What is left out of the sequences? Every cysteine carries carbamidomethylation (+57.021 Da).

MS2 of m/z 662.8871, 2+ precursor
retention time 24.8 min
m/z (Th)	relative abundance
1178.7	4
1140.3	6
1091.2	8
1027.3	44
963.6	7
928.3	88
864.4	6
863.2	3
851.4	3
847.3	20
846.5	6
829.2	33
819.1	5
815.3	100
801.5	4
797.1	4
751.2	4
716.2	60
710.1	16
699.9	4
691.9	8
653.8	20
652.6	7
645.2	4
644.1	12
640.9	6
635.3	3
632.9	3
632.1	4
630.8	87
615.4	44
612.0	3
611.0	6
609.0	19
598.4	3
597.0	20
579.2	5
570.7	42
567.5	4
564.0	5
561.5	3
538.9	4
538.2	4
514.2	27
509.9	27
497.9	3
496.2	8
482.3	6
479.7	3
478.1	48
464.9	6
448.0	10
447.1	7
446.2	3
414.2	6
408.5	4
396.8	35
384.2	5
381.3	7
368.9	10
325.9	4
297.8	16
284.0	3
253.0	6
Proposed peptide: AIIVIVTHPM[Oxidation]SK
Probability correct: 0.99
Modifications: oxidation on M10; Formula: C60H105N15O16S; Precursor error: +0.9 ppm; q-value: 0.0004; Source protein: Homoserine dehydrogenase (C8U37_10196, A0A2T5IR10); Organism: Trichococcus patagoniensis; Residues whose order the peaks leave open: A1-I2, P9-M10, S11-K12
Peaks accounted for:
478.1 → y4+
615.4 → y5+
716.2 → y6+
815.3 → y7+
928.3 → y8+
1027.3 → y9+
514.2 → y9++
1140.3 → y10+
570.7 → y10++
297.8 → b3+
396.8 → b4+
509.9 → b5+
609.0 → b6+
710.1 → b7+
847.3 → b8+
1091.2 → b10+
597.0 → y5-H2O+
797.1 → y7-H2O+
829.2 → b8-H2O+
368.9 → a4+
482.3 → a5+
653.8 → precursor-H2O++

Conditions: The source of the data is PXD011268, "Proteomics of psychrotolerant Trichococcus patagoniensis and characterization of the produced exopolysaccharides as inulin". Derived from Trichococcus patagoniensis. The protease here was trypsin. The peptide ions were fragmented by CID; the mass spectrometer was LTQ Orbitrap. Fragment masses are of low resolution, good to about 0.5 m/z.